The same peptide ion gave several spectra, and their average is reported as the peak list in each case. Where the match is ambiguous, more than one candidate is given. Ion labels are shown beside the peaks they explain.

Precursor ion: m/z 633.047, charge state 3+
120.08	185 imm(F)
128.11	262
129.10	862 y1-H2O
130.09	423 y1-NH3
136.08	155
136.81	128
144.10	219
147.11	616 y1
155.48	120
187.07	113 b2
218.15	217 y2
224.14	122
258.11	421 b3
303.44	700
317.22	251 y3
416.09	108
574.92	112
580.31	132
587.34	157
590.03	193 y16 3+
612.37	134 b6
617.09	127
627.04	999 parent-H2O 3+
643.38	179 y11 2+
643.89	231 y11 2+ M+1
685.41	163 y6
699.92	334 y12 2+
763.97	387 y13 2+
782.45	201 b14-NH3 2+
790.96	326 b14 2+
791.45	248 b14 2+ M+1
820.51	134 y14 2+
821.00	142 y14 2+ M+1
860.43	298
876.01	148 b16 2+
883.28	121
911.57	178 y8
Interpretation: EGALKLINFLLRPDVAK
Estimated probability: 0.99
Next best: none in contention
Modifications: none | Theoretical neutral mass: 1896.1197 Da | From protein: Spermidine/putrescine-binding periplasmic protein (potD, P0AFK9) | Protein positions: 269-285 | Residues the ladder does not order: I7-F9, R12-D14

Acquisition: Taxon: Escherichia coli. How were the ions fragmented? By HCD.